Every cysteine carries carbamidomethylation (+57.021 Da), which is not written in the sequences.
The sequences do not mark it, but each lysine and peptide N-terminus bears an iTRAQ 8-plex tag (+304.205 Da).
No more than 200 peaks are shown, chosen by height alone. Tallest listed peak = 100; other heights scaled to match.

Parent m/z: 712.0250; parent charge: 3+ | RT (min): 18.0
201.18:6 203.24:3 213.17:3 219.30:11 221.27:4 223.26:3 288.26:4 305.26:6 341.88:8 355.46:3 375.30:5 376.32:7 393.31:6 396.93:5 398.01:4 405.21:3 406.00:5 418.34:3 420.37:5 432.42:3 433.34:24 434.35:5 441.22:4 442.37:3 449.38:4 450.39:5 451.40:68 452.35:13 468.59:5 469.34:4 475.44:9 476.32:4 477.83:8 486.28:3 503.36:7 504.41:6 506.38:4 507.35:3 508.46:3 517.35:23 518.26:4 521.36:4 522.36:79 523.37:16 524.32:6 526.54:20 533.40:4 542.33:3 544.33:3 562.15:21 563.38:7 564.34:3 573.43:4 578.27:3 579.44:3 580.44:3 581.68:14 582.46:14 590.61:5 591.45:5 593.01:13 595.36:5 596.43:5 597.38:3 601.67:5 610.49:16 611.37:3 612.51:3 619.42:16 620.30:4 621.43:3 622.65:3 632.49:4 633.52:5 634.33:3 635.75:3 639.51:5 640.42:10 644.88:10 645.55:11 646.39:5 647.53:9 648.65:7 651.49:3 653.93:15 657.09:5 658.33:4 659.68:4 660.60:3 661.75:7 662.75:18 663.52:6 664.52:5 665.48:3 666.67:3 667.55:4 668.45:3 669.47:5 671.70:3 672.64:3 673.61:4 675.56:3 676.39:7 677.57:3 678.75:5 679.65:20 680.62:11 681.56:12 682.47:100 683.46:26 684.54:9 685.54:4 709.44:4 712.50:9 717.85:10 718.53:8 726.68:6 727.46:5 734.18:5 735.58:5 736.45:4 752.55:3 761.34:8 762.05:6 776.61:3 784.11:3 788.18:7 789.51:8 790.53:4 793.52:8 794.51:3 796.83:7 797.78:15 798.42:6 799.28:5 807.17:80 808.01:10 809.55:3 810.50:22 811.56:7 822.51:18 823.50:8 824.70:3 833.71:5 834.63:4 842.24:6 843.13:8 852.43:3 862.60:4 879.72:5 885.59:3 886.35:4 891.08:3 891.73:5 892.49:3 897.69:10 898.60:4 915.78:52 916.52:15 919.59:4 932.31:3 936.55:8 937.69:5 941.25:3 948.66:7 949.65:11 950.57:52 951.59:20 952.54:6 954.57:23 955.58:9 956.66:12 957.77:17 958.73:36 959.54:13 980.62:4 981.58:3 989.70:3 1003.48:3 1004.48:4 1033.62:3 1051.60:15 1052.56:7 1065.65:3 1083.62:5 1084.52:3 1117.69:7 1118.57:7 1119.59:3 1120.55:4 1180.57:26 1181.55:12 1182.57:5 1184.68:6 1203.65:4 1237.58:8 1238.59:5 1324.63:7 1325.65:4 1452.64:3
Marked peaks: 682.47 y3, 807.17 b11²⁺, 522.36 y2, 451.40 y1, 950.57 b5, 683.46 y3 iso1, 1180.57 b7, 433.34 b1, 954.57 y6, 517.35 b6-H2O²⁺, 810.50 y4, 951.59 b5 iso1, 526.54 b6²⁺, 662.75 b9²⁺, 822.51 b4, 610.49 b8-H2O²⁺, 523.37 y2 iso1, 619.42 b8²⁺, 1051.60 b6, 653.93 b9-H2O²⁺, 452.35 y1 iso1, 593.01 y8²⁺, 1181.55 b7 iso1, 897.69 y5, 955.58 y6 iso1, 1237.58 b8, 793.52 y4-NH3, 477.83 y6²⁺, 823.50 b4 iso1, 1324.63 b9, 811.56 y4 iso1, 1052.56 b6 iso1, 1184.68 y8, 1083.62 y7, 1238.59 b8 iso1, 898.60 y5 iso1, 1325.65 b9 iso1, 709.44 b3, 1084.52 y7 iso1
Assignment: QEM(ox)LQTEGSQCAK
Match confidence: secure, 99%
Other possibilities: none in contention
Monoisotopic mass: 2133.0656 Da
Share of listed intensity explained: 46%
Bonds covered: 11 of 12
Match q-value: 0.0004
Order not fixed by the main ion series: E2-M3

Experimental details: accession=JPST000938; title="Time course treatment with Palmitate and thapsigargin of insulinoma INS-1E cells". Organism(s): Rattus rattus. The sample: material: INS-1E insulinoma cells; strain: INS-1E. Digestion was done with trypsin. Fragmentation by CID; spectra measured on LTQ Orbitrap Velos. Fragment masses are of low resolution, good to about 0.5 m/z.